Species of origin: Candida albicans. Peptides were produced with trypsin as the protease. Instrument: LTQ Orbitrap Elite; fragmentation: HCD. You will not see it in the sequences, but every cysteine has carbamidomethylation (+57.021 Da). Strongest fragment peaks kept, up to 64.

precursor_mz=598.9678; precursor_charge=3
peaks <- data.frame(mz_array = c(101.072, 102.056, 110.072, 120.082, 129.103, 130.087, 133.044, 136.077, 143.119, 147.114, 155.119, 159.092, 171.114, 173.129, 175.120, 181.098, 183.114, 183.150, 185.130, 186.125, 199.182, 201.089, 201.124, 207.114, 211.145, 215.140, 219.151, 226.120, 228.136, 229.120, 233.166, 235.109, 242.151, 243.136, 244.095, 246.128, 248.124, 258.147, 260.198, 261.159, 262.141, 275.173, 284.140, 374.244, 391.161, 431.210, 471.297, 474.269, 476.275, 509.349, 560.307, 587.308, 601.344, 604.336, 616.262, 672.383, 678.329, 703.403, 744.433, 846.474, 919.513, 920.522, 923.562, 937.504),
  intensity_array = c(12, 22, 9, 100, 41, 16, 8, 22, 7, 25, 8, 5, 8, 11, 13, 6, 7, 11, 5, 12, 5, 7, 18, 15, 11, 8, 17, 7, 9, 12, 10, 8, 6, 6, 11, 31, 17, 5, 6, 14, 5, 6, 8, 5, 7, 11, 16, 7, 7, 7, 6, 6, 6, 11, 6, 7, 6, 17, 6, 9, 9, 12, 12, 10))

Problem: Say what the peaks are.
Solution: 147.114 y1; 260.198 y2; 476.275 y4; 604.336 y5; 703.403 y6; 937.504 y8; 226.120 b2; 616.262 b6; 129.103 y1-H2O; 130.087 y1-NH3; 587.308 y5-NH3; 101.072 a1; 102.056 imm(E); 120.082 imm(F)

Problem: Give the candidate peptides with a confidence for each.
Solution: QPSTDSIESFVQDTLK
How sure: firm, 99%